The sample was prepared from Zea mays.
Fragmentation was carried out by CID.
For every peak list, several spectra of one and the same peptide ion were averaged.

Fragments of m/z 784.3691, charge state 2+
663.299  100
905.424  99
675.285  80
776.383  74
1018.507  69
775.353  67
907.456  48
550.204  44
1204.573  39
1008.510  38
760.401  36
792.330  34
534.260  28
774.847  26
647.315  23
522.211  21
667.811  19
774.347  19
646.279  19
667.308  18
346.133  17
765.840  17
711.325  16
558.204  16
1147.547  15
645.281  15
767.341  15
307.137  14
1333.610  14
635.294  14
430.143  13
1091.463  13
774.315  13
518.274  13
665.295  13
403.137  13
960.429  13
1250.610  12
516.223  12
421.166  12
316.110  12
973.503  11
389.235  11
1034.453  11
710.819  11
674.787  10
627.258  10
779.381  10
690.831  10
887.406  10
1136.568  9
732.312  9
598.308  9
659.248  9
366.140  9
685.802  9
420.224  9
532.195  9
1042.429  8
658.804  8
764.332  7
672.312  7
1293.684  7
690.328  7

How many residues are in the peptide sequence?
Peptide length = 13 residues.

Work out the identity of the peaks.
307.137 [y2], 316.110 [int EGE], 346.133 [b3-H2O], 403.137 [int SEGE], 420.224 [y3], 421.166 [b4], 522.211 [a5], 532.195 [b5-H2O], 534.260 [y4], 550.204 [b5], 635.294 [a6], 645.281 [b6-H2O], 646.279 [y5-NH3], 658.804 [y11-NH3++], 663.299 [b6], 667.308 [y11++], 667.811 [y11++ isotope], 710.819 [y12++], 711.325 [y12++ isotope], 764.332 [a7], 774.315 [b7-H2O], 775.353 [p-H2O++], 776.383 [y6], 792.330 [b7], 887.406 [b8-H2O], 905.424 [b8], 1018.507 [y8], 1034.453 [b9], 1147.547 [y9], 1204.573 [y10], 1333.610 [y11]

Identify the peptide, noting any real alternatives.
1. FSEGELEIENLC[Carbamidomethyl]K [0.99]

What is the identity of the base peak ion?
The peak at m/z 663.299 belongs to b6, i.e. the first 6 residues (FSEGEL), charge 1+.

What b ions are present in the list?
b4, b5, b6, b7, b8 and b9.

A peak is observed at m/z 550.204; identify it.
The peak at m/z 550.204 is assigned to b5, which represents the first 5 residues (FSEGE), charge 1+.

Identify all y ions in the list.
y2, y3, y4, y6, y8, y9, y10, y11 and y12.